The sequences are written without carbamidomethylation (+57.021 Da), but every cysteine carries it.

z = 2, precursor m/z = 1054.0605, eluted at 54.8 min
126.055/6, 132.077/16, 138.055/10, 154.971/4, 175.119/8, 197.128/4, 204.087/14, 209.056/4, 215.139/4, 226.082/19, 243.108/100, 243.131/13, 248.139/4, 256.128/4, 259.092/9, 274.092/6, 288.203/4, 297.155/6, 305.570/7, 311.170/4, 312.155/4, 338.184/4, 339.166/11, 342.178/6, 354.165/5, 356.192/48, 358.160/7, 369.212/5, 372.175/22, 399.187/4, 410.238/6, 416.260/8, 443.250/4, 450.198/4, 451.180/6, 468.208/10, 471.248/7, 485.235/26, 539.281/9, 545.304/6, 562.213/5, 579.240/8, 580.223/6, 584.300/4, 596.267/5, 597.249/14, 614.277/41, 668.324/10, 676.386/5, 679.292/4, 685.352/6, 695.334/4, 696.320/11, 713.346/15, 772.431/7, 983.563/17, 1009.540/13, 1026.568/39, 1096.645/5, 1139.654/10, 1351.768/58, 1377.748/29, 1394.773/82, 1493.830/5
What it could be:
* NQLEEVPSALPR(cit)NLEQLR	firm, 99%
Calculated mass: 2106.1069 Da; Mass error: -0.2 ppm; Backbone bonds with an ion: 12 of 17; Protein: Prolargin (Prelp, Q9JK53); Residues: 156-173
Fragment matches: y1+ (175.119) | internal VP (197.128) | internal LE-CO (215.139) | b2-NH3+ (226.082) | b2+ (243.108) | internal LE (243.131) | internal PSA (256.128) | internal EE (259.092) | y2+ (288.203) | b3-H2O+ (338.184) | b3-NH3+ (339.166) | internal LEE-H2O (354.165) | b3+ (356.192) | internal EEV (358.160) | internal PSAL (369.212) | internal LEE (372.175) | y3+ (416.260) | b4-NH3+ (468.208) | internal LEEV (471.248) | b4+ (485.235) | y4+ (545.304) | b5-H2O+ (596.267) | b5-NH3+ (597.249) | b5+ (614.277) | a6+ (685.352) | b6-H2O+ (695.334) | b6-NH3+ (696.320) | b6+ (713.346) | y6+ (772.431) | y8-NH3+ (1009.540) | y8+ (1026.568) | y9+ (1139.654) | y12-NH3+ (1377.748) | y12+ (1394.773) | y13+ (1493.830)

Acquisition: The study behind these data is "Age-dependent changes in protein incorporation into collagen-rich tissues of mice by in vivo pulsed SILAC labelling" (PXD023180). Species of origin: Mus musculus. Conditions of this sample: treatment: pulsed SILAC heavy lysine diet. Proteins were digested with trypsin. Fragmentation | HCD.